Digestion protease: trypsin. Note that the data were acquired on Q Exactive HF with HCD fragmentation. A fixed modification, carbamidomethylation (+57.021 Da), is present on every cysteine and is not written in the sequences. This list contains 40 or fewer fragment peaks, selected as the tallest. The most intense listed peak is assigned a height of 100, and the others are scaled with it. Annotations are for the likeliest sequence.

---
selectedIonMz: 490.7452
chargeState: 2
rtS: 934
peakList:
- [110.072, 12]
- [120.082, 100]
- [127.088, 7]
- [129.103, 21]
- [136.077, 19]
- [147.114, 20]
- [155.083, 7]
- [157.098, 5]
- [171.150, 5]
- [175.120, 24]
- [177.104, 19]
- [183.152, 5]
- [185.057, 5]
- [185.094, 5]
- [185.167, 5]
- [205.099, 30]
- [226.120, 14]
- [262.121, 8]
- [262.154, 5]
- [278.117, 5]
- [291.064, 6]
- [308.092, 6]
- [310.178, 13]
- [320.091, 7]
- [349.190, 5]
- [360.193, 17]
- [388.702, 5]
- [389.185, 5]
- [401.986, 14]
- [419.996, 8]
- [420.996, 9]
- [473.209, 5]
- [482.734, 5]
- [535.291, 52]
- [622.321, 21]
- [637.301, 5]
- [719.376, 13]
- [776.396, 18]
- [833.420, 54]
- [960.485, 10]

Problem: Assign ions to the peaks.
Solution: 147.114 is y1 +K | 310.178 is y2 +Y | 535.291 is y4 +PQ | 622.321 is y5 +S | 719.376 is y6 +P | 360.193 is y6^2 | 776.396 is y7 +G | 388.702 is y7^2 | 833.420 is y8 +G | 205.099 is b2 +FG | 262.121 is b3 +G | 129.103 is y1-18 | 177.104 is a2 | 127.088 is internal-GP-28 | 155.083 is internal-GP | 157.098 is internal-PS-28 | 185.094 is internal-PS | 226.120 is internal-PQ | 389.185 is internal-PQY | 120.082 is imm(F) | 136.077 is imm(Y)

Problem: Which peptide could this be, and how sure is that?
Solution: FGGPSPQYK
Estimated confidence: firm

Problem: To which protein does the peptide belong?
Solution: Ubiquitin carboxyl-terminal hydrolase 54 (USP54, Q70EL1), residues 628 to 636.